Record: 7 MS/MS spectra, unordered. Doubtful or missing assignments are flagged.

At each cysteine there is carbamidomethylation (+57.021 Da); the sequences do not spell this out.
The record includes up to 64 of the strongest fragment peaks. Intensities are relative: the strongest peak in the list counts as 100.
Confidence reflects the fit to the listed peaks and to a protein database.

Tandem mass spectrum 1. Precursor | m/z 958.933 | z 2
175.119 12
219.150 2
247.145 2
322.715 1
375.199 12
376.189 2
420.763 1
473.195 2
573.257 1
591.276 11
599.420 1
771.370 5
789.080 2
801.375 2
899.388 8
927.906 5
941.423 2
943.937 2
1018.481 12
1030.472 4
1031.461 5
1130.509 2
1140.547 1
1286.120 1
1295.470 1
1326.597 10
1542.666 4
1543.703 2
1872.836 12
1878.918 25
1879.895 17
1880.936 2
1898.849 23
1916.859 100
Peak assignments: y1 = 175.119, y3 = 375.199, y5 = 591.276, y9 = 1018.481, b2 = 247.145, b3 = 376.189, b8 = 899.388, b10 = 1140.547, b12 = 1326.597, b14 = 1542.666, y4-NH3 = 473.195, y5-H2O = 573.257, a2 = 219.150, precursor = 1916.859
Hits:
1. VFEVSLADLQADTDAER and a calcium ion in place of two protons (+37.947 Da), position not fixed by the fragments (40%)
2. another sequence or form (60%)

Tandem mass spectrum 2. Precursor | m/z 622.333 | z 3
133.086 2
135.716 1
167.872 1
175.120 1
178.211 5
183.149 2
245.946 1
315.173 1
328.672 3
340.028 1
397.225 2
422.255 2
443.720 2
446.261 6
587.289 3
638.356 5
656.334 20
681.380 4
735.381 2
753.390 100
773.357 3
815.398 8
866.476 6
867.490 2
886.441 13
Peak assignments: y6 = 656.334, y6(2+) = 328.672, y7 = 753.390, y8 = 866.476, b5 = 587.289, b7 = 815.398, b8 = 886.441, y7-H2O = 735.381, int. PPAR = 422.255
Hits:
1. CLIEALDAILPPARPTD (90%)

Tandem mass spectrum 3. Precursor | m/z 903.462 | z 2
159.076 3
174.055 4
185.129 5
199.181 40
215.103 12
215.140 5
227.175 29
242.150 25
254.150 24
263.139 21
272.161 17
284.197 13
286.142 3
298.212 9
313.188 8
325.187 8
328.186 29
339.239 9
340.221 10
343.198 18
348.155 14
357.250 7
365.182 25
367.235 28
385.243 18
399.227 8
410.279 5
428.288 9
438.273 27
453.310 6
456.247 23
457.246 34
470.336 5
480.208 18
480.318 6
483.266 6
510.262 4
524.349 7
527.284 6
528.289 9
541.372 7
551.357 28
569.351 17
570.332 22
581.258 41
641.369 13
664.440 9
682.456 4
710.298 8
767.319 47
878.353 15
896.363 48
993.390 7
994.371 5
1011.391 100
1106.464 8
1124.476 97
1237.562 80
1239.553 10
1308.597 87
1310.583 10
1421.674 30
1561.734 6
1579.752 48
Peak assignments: y2 = 365.182, y3 = 480.208, y4 = 581.258, y5 = 710.298, y6 = 767.319, y7 = 896.363, y8 = 1011.391, y9 = 1124.476, y10 = 1237.562, y11 = 1308.597, y12 = 1421.674, y14 = 1579.752, b2 = 227.175, b3 = 284.197, b4 = 385.243, b7 = 682.456, y2-NH3 = 348.155, y7-H2O = 878.353, y8-H2O = 993.390, y8-NH3 = 994.371, y9-H2O = 1106.464, y14-H2O = 1561.734, b4-H2O = 367.235, b5-H2O = 480.318, b6-H2O = 551.357, b7-H2O = 664.440, a2 = 199.181, a4 = 357.250, int. GT = 159.076, int. LA = 185.129, int. TL = 215.140, int. LGT-H2O = 254.150, int. LGT = 272.161, int. LAL = 298.212, int. GTLA = 343.198
Hits:
1. ILGTLALIDEGETDW[Dioxidation]K (90%)

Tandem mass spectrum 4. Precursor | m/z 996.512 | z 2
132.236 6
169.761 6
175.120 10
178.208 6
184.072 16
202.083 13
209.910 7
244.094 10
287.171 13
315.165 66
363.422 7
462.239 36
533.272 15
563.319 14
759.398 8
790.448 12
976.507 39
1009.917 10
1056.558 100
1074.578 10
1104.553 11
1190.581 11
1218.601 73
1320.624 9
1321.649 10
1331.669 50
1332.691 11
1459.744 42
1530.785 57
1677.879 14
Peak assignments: y1 = 175.120, y5 = 563.319, y7 = 790.448, y9 = 976.507, y10 = 1104.553, y11 = 1218.601, y12 = 1331.669, y13 = 1459.744, y15 = 1677.879, b2 = 202.083, b3 = 315.165, b4 = 462.239, b5 = 533.272, b14 = 1530.785, b2-H2O = 184.072, a3 = 287.171, int. EN = 244.094
Hits:
1. [Carbamyl]-SALFAQINQGENITSSLR (90%)

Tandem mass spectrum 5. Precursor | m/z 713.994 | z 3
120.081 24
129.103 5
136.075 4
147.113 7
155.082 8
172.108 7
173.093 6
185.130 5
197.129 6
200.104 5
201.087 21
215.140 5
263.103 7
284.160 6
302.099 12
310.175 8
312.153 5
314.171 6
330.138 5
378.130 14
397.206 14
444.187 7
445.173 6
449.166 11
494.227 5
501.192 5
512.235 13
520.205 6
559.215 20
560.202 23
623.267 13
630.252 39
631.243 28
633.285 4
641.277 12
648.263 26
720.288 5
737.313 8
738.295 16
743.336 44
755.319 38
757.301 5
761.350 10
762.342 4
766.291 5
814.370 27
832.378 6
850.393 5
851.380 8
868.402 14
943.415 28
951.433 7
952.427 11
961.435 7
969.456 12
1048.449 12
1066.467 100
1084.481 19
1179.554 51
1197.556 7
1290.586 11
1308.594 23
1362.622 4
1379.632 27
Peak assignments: y1 = 147.113, y2 = 310.175, y3 = 397.206, y4 = 512.235, y5 = 641.277, y6 = 755.319, y7 = 868.402, y8 = 969.456, y9 = 1066.467, y10 = 1179.554, y11 = 1308.594, y12 = 1379.632, b2 = 200.104, b6 = 648.263, b7 = 761.350, b8 = 832.378, b9 = 961.435, y1-H2O = 129.103, y4-H2O = 494.227, y5-H2O = 623.267, y6-H2O = 737.313, y6-NH3 = 738.295, y7-H2O = 850.393, y7-NH3 = 851.380, y8-H2O = 951.433, y8-NH3 = 952.427, y9-H2O = 1048.449, y11-H2O = 1290.586, y12-NH3 = 1362.622, b4-H2O = 444.187, b4-NH3 = 445.173, b5-H2O = 559.215, b5-NH3 = 560.202, b6-H2O = 630.252, b6-NH3 = 631.243, b7-H2O = 743.336, b8-H2O = 814.370, b9-H2O = 943.415, a2 = 172.108, int. AE-CO = 173.093, int. AI = 185.130, int. TL-H2O = 197.129, int. AE = 201.087, int. TL = 215.140, int. FD = 263.103, int. DDA = 302.099, int. LD[Dehydrated]T = 312.153, int. IAE = 314.171, int. FDD = 378.130, int. AFDD = 449.166, F immonium = 120.081, Y immonium = 136.075
Hits:
1. QAFDDAIAELD[Dehydrated]TLNEDSYK (65%)
2. QAFDDAIAELDT[Dehydrated]LNEDSYK (20%)
3. another sequence or form (15%)

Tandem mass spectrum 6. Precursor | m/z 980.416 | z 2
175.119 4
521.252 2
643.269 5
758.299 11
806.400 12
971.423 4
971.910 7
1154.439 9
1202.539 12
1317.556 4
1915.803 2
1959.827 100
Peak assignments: y1 = 175.119, y4 = 521.252, y6 = 806.400, y10 = 1202.539, y11 = 1317.556, b5 = 643.269, b6 = 758.299, b10 = 1154.439, precursor-H2O(2+) = 971.423, precursor-NH3(2+) = 971.910, precursor = 1959.827
Hits:
1. YTIQDDGHSDWVSCVR + a sodium ion in place of a proton (+21.982 Da) (site open) (40%)
2. another sequence or form (60%)

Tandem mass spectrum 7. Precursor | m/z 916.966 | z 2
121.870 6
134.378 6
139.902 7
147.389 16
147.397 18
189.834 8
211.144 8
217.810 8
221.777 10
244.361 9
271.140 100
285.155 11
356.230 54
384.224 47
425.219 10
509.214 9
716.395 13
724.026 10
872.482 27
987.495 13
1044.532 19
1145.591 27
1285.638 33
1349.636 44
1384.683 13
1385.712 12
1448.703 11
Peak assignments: y7 = 716.395, y9 = 872.482, y11 = 1044.532, y12 = 1145.591, y14 = 1349.636, y15 = 1448.703, b3 = 271.140, b4 = 384.224, y14-CH4SO = 1285.638, a4 = 356.230, int. GNI = 285.155
Hits:
1. VGNIVGM[Oxidation]TGDGVNDGVALK picked at isotope +1 (90%)

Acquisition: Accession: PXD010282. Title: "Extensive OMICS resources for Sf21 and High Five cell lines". Species listed for the study: Spodoptera frugiperda and Trichoplusia ni. Digestion of the proteins employed trypsin. The software merged each recognised isotope cluster into one peak at charge 1.